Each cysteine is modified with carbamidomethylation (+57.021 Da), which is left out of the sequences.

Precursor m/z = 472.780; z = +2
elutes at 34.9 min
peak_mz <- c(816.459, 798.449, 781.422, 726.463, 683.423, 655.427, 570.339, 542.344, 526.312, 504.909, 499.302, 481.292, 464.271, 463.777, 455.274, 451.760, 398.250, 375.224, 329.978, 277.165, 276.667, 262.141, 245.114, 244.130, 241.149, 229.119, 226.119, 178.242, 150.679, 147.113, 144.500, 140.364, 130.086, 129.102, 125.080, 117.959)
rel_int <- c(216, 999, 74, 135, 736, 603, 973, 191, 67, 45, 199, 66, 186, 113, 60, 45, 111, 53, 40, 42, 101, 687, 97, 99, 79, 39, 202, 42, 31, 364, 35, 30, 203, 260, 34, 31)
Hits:
1. RIQTAIDK: almost certain, 99%
Modified residues: none | Chemical formula: C40H73N13O13 | Calculated mass: 943.5451 Da | Share of listed intensity explained: 86% | Bond coverage: 5 of 7 | Measured neutral mass: 943.545 Da
Labelled peaks: 147.113 [y1]; 262.141 [y2]; 375.224 [y3]; 398.250 [b3]; 499.302 [b4]; 570.339 [b5]; 683.423 [b6]; 798.449 [b7]; 129.102 [y1-H2O]; 130.086 [y1-NH3]; 244.130 [y2-H2O]; 245.114 [y2-NH3]; 481.292 [b4-H2O]; 241.149 [b4-H2O²⁺]; 276.667 [b5-H2O²⁺]; 781.422 [b7-NH3]; 542.344 [a5]; 655.427 [a6]; 463.777 [precursor-H2O²⁺]; 464.271 [precursor-NH3²⁺]; 229.119 [int ID]

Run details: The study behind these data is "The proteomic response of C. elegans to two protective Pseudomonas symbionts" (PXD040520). Species: Caenorhabditis elegans. Experimental condition: material: whole body; genotype: wild type; treatment: Pseudomonas lurida MYb11; time: 12 h post L4 (young adult); medium: peptone-free medium plates. The protease here was trypsin. Run on Orbitrap Fusion Lumos, fragmented with HCD.